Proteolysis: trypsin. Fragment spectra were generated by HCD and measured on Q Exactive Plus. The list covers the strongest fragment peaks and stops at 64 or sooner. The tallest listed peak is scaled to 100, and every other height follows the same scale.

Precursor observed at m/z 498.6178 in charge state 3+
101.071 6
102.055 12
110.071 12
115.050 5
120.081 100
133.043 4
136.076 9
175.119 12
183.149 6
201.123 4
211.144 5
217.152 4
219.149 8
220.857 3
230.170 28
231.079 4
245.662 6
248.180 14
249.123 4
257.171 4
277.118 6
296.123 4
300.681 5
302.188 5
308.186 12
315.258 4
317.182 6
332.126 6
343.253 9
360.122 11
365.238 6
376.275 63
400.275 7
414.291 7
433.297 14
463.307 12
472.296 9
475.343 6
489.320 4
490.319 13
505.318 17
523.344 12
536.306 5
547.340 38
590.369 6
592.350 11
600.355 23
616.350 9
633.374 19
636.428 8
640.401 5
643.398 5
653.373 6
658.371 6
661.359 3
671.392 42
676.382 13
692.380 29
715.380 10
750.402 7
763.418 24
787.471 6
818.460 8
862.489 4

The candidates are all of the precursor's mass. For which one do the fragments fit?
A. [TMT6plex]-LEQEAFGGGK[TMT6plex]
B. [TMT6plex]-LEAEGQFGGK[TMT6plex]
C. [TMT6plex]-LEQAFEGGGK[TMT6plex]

[TMT6plex]-LEQAFEGGGK[TMT6plex], option C. Matches (b and y ions) = 9 for A, 7 for B and 12 for C.

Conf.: 0.99
Fragment annotation:
376.275: y1
433.297: y2
217.152: y2 2+
490.319: y3
245.662: y3 2+
547.340: y4
676.382: y5
343.253: b1
472.296: b2
600.355: b3
671.392: b4
818.460: b5
658.371: y5-H2O
315.258: a1
643.398: a4
115.050: internal GG
249.123: internal FE-CO
277.118: internal FE
101.071: Q immonium
102.055: E immonium
120.081: F immonium
230.170: tag ion